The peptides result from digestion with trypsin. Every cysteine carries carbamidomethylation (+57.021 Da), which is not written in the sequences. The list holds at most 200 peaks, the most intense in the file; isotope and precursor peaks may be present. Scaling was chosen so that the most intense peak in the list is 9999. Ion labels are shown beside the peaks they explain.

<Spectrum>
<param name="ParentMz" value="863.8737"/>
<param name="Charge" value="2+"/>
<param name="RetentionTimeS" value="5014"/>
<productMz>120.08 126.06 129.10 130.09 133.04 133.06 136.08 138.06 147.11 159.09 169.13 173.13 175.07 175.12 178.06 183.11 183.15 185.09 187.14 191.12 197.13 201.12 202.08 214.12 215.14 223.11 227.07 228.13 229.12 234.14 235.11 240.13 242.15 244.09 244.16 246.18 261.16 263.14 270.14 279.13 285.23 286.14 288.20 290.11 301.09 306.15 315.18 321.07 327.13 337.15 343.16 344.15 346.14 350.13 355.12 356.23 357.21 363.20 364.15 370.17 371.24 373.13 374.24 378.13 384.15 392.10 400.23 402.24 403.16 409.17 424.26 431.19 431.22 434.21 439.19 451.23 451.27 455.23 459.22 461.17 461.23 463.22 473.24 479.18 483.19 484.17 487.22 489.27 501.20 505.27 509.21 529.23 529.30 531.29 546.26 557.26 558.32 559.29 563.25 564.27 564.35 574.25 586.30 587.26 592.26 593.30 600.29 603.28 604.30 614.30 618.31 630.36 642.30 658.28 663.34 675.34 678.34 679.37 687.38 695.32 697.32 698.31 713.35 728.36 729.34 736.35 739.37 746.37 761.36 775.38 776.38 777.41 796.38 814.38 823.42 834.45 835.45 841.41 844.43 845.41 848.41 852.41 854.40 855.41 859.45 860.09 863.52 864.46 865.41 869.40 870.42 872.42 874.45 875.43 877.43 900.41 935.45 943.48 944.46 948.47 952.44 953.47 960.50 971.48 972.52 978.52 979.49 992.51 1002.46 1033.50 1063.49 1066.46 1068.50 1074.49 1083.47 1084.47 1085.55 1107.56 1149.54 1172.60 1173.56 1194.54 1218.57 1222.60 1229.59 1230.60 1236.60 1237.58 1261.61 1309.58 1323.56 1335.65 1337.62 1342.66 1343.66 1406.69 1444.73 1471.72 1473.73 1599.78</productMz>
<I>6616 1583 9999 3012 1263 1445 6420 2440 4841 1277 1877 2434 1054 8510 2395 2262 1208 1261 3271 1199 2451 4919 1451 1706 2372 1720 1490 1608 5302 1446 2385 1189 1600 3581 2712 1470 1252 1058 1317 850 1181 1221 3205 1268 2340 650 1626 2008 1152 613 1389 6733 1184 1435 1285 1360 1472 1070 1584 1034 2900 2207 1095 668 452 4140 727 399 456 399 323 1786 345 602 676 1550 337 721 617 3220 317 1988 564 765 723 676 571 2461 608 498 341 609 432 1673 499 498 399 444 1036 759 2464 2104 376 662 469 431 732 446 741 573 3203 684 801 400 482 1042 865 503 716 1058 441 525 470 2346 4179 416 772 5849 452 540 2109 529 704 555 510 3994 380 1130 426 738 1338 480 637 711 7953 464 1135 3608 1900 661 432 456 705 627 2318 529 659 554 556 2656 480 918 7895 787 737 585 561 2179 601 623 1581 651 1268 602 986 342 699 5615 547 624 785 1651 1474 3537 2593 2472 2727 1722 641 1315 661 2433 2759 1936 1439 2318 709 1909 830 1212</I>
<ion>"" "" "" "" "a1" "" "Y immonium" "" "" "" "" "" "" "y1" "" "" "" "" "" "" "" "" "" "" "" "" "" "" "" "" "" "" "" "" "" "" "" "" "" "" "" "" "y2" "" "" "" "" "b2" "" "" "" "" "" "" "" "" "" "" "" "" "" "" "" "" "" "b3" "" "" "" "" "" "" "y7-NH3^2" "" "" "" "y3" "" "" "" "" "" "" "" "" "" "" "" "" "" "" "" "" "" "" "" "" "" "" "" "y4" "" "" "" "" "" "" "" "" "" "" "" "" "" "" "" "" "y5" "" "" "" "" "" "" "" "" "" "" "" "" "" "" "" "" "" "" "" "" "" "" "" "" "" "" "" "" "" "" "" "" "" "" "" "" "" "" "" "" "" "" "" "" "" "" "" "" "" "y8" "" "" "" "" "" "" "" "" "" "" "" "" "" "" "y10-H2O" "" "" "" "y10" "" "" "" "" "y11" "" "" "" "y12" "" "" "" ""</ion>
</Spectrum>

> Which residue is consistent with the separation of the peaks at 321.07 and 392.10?
The distance between the peaks is 71.03, which fits the residue mass of alanine (A), 71.04.

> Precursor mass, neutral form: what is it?
1725.733 Da, obtained as 2 × (m/z − 1.00728).

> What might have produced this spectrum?
CCAVEDNQADLYLR
Assignment confidence: probable, 90%

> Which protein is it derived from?
Tetraspanin, putative (A0A3Q0KTM5), residues 102 to 115.

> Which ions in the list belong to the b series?
b2 and b3.

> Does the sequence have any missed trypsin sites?
Missed sites: 0.

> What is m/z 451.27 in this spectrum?
The peak at m/z 451.27 belongs to y3, i.e. the last 3 residues (YLR), charge 1+.